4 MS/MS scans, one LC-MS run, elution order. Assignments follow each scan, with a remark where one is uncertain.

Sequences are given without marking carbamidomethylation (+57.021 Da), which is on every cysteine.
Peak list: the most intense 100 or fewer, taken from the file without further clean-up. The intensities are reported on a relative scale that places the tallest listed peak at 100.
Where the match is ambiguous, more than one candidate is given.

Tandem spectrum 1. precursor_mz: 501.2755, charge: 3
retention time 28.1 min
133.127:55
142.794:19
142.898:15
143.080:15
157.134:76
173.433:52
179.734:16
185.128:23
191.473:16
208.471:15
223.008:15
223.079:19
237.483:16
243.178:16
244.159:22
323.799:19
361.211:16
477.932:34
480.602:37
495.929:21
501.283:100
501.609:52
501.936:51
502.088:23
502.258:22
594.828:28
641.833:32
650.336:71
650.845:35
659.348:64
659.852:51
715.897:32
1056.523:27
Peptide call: ALEK(+4.03)EEEEEK(+4.03)QK(+4.03), 0.75 or something unlisted, 0.25
Measured neutral mass: 1500.805 Da
Matched peaks:
157.134	a2
659.348	y10(2+)
133.127	y1-H2O
659.852	y10(2+) iso1
715.897	y11(2+)
594.828	y9(2+)
1056.523	y8
185.128	b2

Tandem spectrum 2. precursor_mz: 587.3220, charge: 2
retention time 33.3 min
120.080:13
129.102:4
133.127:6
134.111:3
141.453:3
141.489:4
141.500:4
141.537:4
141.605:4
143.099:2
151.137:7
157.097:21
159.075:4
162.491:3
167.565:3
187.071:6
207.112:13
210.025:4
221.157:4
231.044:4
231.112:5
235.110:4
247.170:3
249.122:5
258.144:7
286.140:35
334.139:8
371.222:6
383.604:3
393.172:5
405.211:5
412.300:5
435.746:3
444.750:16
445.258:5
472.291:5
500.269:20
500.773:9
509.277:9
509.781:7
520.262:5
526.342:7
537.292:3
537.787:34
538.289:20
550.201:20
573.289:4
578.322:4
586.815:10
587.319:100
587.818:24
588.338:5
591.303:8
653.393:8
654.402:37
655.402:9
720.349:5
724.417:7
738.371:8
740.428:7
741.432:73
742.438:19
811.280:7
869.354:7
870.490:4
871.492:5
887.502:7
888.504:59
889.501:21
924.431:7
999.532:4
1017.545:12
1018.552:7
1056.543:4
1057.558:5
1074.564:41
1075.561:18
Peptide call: VGEFSGANK(+4.03)EK(+4.03), 0.99
Measured neutral mass: 1172.629 Da
Matched peaks:
587.319	p(2+)
741.432	y7
888.504	y8
1074.564	y10
654.402	y6
286.140	b3
537.787	y10(2+)
587.818	p(2+) iso1
889.501	y8 iso1
157.097	b2
538.289	y10(2+) iso1
500.269	y9-H2O(2+)
742.438	y7 iso1
1075.561	y10 iso1
444.750	y8(2+)
207.112	internal FS-CO
120.080	imm F
1017.545	y9
500.773	y9-H2O(2+) iso1
509.277	y9(2+)
655.402	y6 iso1
334.139	internal GEF
526.342	y4
258.144	a3
1018.552	y9 iso1
151.137	y1
509.781	y9(2+) iso1
371.222	y7(2+)
187.071	internal GE
133.127	y1-H2O
412.300	y3
129.102	a2
999.532	y9-H2O
235.110	internal FS
870.490	y8-H2O
578.322	p-H2O(2+)
159.075	internal GE-CO
435.746	y8-H2O(2+)
247.170	internal NK(+4.03)
134.111	y1-NH3

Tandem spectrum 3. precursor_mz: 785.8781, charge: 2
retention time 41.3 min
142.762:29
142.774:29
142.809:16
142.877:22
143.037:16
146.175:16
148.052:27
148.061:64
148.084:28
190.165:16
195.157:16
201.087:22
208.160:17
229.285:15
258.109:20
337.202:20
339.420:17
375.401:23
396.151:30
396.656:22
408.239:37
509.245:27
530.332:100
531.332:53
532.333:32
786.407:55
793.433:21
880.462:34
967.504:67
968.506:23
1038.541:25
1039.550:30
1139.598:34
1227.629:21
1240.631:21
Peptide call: AEGSSTASSGSQLAEGK(+4.03), 0.99
Measured neutral mass: 1569.742 Da
Matched peaks:
967.504	y10
408.239	y4
880.462	y9
1139.598	y12
1039.550	y11 iso1
1038.541	y11
968.506	y10 iso1
201.087	b2
793.433	y8
258.109	b3
337.202	y3
208.160	y2

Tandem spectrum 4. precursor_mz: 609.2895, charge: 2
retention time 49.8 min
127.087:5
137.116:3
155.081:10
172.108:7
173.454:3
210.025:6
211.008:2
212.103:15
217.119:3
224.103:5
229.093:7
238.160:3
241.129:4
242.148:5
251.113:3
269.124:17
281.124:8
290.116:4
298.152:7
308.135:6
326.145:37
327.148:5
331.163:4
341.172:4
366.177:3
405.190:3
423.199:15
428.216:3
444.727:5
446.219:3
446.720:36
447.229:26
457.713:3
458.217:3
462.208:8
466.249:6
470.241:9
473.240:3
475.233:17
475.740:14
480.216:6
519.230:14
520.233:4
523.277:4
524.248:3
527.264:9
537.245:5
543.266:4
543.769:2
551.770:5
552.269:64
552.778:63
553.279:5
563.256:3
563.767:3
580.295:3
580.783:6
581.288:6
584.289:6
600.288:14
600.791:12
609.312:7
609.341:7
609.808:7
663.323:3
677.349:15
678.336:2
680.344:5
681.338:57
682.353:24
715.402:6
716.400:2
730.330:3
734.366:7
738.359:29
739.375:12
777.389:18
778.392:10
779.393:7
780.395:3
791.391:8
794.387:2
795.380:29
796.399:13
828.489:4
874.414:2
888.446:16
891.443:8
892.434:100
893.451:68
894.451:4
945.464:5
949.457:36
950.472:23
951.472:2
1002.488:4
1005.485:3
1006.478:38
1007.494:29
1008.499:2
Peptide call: GGPGGPGGPGGPMGR(+10.01), 0.99
Measured neutral mass: 1216.564 Da
Matched peaks:
892.434	y10
552.269	y13(2+)
681.338	y7
1006.478	y12
326.145	b5
949.457	y11
446.720	y10(2+)
738.359	y8
795.380	y9
269.124	b4
475.233	y11(2+)
212.103	b3
423.199	b6
519.230	b8-H2O
600.288	p-H2O(2+)
600.791	p-H2O(2+) iso1
155.081	internal GP
527.264	y5
470.241	y4
462.208	b7-H2O
298.152	a5
584.289	y6
308.135	b5-H2O
480.216	b7
580.783	y14(2+)
581.288	y14(2+) iso1
127.087	internal GP-CO
242.148	y2
537.245	b8
327.148	b5 iso1
241.129	a4
520.233	b8-H2O iso1
341.172	y7(2+)
366.177	internal PGGPG
251.113	b4-H2O
730.330	b11-H2O
405.190	b6-H2O

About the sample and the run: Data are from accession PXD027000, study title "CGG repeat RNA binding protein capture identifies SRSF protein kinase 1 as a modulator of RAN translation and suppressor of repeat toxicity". Material from Homo sapiens was analysed. The study captures proteins bound to CGG repeat RNA inside cells to find regulators of repeat-associated non-AUG (RAN) translation in FXTAS. HEK293T cells were SILAC-labelled, with light cells expressing a PP7-tagged AUG-nLuc control RNA, medium cells a CGG100 repeat RNA and heavy cells a GGGGCC70 repeat RNA. Tagged RNAs were pulled down via FLAG-tagged PP7 coat protein under basal conditions or after thapsigargin-induced stress, in two independent experiments. Conditions of this sample: strain: HEK293T; material: cells; extract: FLAG pull-down of PP7-tagged RNA. Peptides were generated by digestion with trypsin. Acquisition: HCD on Orbitrap Fusion.